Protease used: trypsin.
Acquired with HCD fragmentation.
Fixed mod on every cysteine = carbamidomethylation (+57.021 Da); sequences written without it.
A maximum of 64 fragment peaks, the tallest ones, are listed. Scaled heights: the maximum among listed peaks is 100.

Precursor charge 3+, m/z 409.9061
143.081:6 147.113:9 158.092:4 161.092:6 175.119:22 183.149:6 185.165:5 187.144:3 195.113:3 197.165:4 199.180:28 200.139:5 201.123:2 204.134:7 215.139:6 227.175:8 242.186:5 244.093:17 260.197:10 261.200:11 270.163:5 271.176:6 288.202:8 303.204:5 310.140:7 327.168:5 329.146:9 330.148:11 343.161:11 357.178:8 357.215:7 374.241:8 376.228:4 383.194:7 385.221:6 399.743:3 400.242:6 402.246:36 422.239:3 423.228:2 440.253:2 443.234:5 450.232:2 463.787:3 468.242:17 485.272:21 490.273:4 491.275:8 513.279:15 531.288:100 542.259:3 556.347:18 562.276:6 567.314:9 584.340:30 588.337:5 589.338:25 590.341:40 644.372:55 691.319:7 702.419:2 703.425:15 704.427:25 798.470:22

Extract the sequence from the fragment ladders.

Neutral mass 1226.696 Da (precursor m/z 409.9061, 3+).

y ions: C-terminus first, starting mass water plus a proton (19.018):
y1 175.119: +156.101 = R
y2 288.202: +113.083 = L/I
y3 402.246: +114.044 = N
y4 531.288: +129.042 = E
y5 644.372: +113.084 = L/I
How far from the last y ion to MH+? 583.33 = a gap of unknown composition

b ions, from the N-terminus, starting at a proton (1.007):
b2 242.186: +241.179 = a gap consistent with K + L/I
b3 357.215: +115.029 = D
b4 485.272: +128.057 = Q
b5 584.340: +99.068 = V

Combined: {241.179}DQVLENLR. These steps give only the mass of each gap. I and L are not distinguished.

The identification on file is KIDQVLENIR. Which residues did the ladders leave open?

241.179 = KI (calculated 241.179)
Calculated mass 1226.698 Da; observed 1226.696 Da.

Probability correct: 0.99
Annotation:
158.09	y1-NH3
175.12	y1
242.19	b2
244.09	internal DQ
271.18	y2-NH3
288.20	y2
343.16	internal DQV
357.18	internal IDQ
357.22	b3
385.22	y3-NH3
402.25	y3
468.24	b4-NH3
485.27	b4
513.28	y4-H2O
531.29	y4
556.35	a5
567.31	b5-NH3
584.34	b5
644.37	y5